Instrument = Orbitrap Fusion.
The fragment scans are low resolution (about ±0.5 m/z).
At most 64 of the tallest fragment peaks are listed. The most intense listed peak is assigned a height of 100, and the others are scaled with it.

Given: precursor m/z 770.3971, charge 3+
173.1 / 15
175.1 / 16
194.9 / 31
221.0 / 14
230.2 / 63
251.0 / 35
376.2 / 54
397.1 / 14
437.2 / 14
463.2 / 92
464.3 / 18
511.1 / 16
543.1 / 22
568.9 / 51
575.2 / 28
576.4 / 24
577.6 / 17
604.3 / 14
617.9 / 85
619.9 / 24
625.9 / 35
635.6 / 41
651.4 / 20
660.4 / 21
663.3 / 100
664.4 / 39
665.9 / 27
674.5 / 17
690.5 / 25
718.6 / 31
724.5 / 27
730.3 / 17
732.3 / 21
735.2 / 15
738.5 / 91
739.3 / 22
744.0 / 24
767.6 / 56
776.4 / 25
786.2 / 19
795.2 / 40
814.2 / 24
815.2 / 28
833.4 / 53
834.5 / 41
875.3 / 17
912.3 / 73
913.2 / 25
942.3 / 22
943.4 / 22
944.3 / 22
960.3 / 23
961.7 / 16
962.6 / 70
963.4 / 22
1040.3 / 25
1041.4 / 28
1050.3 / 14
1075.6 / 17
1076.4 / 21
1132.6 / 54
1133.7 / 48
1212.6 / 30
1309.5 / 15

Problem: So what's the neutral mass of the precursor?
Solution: 2308.169 Da, obtained as 3 × (m/z − 1.00728).

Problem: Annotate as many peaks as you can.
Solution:
376.2 → y1
463.2 → y2
663.3 → y4
776.4 → y5
833.4 → y6
962.6 → y7
1075.6 → y8
1132.6 → y9
635.6 → y10²⁺
397.1 → b1
912.3 → b6
1040.3 → b7
617.9 → b9²⁺
674.5 → b10²⁺
767.6 → b12²⁺
543.1 → b3-H3PO4
795.2 → b5-H2O
814.2 → b6-H3PO4
942.3 → b7-H3PO4
568.9 → b9-H3PO4²⁺
718.6 → b12-H3PO4²⁺
875.3 → b15-H3PO4²⁺
464.3 → y2 isotope
664.4 → y4 isotope
913.2 → b6 isotope
963.4 → y7 isotope
1133.7 → y9 isotope

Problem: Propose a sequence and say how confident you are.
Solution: [TMT6plex]-S[Phospho]EDTAVQHGLEGLSISK[TMT6plex] (very strong, 98%)

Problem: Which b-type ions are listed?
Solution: b1, b6, b7, b9, b10 and b12.

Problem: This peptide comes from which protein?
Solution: Interferon-induced protein with tetratricopeptide repeats 3 (IFIT3, O14879), residues 374 to 390.

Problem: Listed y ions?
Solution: y1, y2, y4, y5, y6, y7, y8, y9 and y10.

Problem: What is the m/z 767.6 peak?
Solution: For m/z 767.6, the assignment is b12²⁺: the first 12 residues (SEDTAVQHGLEG), charge 2+.